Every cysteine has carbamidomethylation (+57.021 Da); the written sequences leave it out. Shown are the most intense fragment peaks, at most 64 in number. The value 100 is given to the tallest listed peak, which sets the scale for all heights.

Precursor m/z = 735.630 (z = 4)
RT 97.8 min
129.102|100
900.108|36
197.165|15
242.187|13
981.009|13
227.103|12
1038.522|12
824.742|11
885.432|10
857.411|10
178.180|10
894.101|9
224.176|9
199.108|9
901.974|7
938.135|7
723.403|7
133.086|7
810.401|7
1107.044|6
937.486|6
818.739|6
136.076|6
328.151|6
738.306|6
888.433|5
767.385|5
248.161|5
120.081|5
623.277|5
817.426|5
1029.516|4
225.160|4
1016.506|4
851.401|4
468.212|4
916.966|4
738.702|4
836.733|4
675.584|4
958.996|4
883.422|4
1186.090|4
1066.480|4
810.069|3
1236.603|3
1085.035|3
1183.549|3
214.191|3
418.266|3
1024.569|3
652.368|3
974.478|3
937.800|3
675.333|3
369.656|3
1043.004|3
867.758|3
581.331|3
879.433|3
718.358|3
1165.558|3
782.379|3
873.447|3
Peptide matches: not identified
Observed mass: 2938.491 Da

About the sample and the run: Digestion protease: trypsin. The fragmentation method was HCD, and the measurements were made on Orbitrap Fusion Lumos.